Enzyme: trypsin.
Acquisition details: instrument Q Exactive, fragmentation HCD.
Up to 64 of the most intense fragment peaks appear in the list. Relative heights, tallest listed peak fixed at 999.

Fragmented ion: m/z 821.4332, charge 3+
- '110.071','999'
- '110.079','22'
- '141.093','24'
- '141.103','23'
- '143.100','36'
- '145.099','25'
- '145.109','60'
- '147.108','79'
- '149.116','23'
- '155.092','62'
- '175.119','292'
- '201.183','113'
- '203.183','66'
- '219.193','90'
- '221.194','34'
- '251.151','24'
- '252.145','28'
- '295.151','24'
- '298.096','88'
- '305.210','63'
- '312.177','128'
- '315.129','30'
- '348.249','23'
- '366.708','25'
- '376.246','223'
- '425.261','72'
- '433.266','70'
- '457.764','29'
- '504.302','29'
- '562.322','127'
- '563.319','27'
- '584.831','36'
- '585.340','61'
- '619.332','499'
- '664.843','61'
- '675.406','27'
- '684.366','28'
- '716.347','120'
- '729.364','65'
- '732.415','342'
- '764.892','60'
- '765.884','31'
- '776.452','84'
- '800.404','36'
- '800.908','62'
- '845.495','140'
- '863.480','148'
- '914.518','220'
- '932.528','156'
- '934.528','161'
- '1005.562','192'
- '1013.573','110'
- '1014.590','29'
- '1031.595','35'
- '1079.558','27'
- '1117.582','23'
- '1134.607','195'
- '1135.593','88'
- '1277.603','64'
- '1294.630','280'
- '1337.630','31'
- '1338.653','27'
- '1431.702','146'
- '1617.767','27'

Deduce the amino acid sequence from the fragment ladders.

The 3+ precursor at m/z 821.4332 corresponds to a neutral mass of 2461.278 Da.

y ions read from the C-terminal end; the starting point is water plus a proton (19.018):
y1 175.119: +156.101 = R
y2 312.177: +137.058 = H
y3 425.261: +113.084 = L/I
y4 562.322: +137.061 = H
y5 675.406: +113.084 = L/I
y6 776.452: +101.046 = T
y7 863.480: +87.028 = S
y8 934.528: +71.048 = A
y9 1005.562: +71.034 = A
y10 1134.607: +129.045 = E
y11 1294.630: +160.023 = C(+57.02)
y12 1431.702: +137.072 = H
Difference between MH+ and the last y ion: 1030.58 = an unread stretch

b ions, from the N-terminus, starting at a proton (1.007):
b1 376.246: +375.239 = A with the terminal +304.21
b2 433.266: +57.020 = G
b3 504.302: +71.036 = A
b4 619.332: +115.030 = D
b5 732.415: +113.083 = L/I
b6 845.495: +113.080 = L/I
b7 932.528: +87.033 = S
b8 1031.595: +99.067 = V

We match the spectrum to [+304.2054]-AGADIISVHC[+57.0215]EAASTIHLHR, calculated mass 2461.280 Da. These steps cannot tell L from I.

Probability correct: 0.99
Fragment assignments:
110.071 → imm H
175.119 → y1
251.151 → int(IH)
295.151 → y2-17
298.096 → int(HC[+57.0215])
305.210 → tag ion
312.177 → y2
348.249 → a1
376.246 → b1
425.261 → y3
433.266 → b2
504.302 → b3
562.322 → y4
584.831 → b9^2+
619.332 → b4
664.843 → b10^2+
675.406 → y5
716.347 → y12^2+
729.364 → b11^2+
732.415 → b5
764.892 → b12^2+
765.884 → y13^2+
776.452 → y6
800.404 → b13^2+
800.908 → b13^2+ isotope
845.495 → b6
863.480 → y7
914.518 → b7-18
932.528 → b7
934.528 → y8
1005.562 → y9
1013.573 → b8-18
1031.595 → b8
1117.582 → y10-17
1134.607 → y10
1135.593 → b19-18^2+
1277.603 → y11-17
1294.630 → y11
1431.702 → y12
1617.767 → y14